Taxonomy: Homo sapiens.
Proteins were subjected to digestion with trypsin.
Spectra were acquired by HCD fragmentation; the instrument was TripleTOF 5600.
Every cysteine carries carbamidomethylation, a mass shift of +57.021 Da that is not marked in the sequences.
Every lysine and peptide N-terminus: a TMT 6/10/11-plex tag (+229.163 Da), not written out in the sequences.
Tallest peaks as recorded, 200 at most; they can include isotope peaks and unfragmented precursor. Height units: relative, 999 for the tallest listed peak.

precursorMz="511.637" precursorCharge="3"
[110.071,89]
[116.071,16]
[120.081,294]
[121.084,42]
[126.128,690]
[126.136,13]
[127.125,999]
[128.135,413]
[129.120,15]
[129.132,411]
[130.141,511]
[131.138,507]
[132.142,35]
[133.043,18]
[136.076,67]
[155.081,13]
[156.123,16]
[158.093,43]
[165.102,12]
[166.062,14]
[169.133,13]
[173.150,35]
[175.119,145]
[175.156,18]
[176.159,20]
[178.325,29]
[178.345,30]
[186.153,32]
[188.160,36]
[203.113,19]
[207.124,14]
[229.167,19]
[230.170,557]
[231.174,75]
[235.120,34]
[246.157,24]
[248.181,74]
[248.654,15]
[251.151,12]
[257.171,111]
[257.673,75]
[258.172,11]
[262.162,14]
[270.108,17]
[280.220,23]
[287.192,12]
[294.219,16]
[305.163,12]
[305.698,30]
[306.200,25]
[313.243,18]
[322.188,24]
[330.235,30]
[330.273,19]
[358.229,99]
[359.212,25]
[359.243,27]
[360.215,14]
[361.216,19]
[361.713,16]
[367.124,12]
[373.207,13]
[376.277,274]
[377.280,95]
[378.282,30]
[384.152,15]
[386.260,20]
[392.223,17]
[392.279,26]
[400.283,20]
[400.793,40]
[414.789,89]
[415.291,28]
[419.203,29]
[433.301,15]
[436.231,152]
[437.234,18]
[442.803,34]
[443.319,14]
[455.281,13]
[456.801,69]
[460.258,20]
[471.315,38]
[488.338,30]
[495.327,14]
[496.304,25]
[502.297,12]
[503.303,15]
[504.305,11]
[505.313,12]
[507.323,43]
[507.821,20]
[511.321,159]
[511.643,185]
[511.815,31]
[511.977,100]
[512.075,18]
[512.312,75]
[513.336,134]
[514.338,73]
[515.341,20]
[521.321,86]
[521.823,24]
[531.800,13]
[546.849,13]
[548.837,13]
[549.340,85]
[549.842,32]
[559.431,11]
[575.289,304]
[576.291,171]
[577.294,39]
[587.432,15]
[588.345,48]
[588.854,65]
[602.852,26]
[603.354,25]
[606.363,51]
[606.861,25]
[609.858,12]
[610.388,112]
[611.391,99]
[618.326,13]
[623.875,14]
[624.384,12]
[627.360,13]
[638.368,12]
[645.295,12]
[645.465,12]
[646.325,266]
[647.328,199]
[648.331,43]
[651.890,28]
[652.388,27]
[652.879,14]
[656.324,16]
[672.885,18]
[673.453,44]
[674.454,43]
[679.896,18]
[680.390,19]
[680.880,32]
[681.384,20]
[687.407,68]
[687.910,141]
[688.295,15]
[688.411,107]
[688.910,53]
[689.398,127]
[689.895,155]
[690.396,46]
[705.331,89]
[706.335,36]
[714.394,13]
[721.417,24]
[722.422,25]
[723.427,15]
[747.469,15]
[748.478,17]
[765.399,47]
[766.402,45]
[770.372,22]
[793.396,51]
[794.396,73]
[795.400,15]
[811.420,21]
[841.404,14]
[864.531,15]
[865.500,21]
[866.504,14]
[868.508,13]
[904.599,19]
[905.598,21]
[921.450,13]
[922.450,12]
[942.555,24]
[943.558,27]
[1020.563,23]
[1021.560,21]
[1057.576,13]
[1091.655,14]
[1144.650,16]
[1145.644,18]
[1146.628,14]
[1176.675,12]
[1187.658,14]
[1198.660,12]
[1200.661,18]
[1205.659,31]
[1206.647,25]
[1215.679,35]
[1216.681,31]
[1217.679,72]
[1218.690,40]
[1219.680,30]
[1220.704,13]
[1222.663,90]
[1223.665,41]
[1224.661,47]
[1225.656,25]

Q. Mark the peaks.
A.
175.119 y1 +R
322.188 y2 +F
436.231 y3 +N
705.331 y6 +PGD
531.800 y7^2 +K
588.345 y8^2 +L
358.229 b1 +Q
471.315 b2 +L
414.789 b3^2 +K
549.340 b6^2 +PGD
606.363 b7^2 +N
679.896 b8^2 +F
158.093 y1-NH3
305.163 y2-NH3
419.203 y3-NH3
330.235 a1
443.319 a2
270.108 int PGD
384.152 int PGDN
120.081 Imm-F
230.170 intact tag
126.128 reporter
126.136 reporter
127.125 reporter
128.135 reporter
129.132 reporter
130.141 reporter
131.138 reporter
121.084 Imm-F iso1
132.142 reporter iso1
231.174 intact tag iso1
415.291 b3^2 iso1
437.234 y3 iso1
549.842 b6^2 iso1
606.861 b7^2 iso1
706.335 y6 iso1

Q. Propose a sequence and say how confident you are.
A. QLKPGDNFR
Reliability: firm, 99%
Probably mixed in: ETDAFQPHK [z=3] - y1 376.277, b2 460.258, y2 513.336, b3 575.289, y3 610.388, b4 646.325, b5 793.396, b6 921.450